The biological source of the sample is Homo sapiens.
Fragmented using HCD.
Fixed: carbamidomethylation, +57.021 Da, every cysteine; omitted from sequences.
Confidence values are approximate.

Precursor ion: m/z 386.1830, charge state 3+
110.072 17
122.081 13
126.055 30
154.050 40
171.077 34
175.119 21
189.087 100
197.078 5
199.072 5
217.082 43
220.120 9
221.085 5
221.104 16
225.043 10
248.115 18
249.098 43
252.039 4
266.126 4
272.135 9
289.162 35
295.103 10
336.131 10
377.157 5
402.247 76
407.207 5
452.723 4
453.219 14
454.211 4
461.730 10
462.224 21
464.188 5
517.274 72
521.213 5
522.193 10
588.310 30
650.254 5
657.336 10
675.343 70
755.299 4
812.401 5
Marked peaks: 175.119 y(1) +R, 289.162 y(2) +N, 402.247 y(3) +L, 517.274 y(4) +D, 588.310 y(5) +A, 675.343 y(6) +S, 812.401 y(7) +H, 217.082 b(2) +SE, 755.299 b(7), 272.135 y(2)-NH3, 657.336 y(6)-H2O, 461.730 y(8)-H2O++, 462.224 y(8)-NH3++, 199.072 b(2)-H2O, 464.188 b(4)-H2O, 189.087 a(2), 266.126 internal-QH, 110.072 immonium H
Proposed peptide: SEQHSADLNR
Reliability: very strong
Elemental formula: C45H73N17O19
Precursor mass error: +0.3 ppm
Matched intensity: 64%
Stretches of unproven order: S1-E2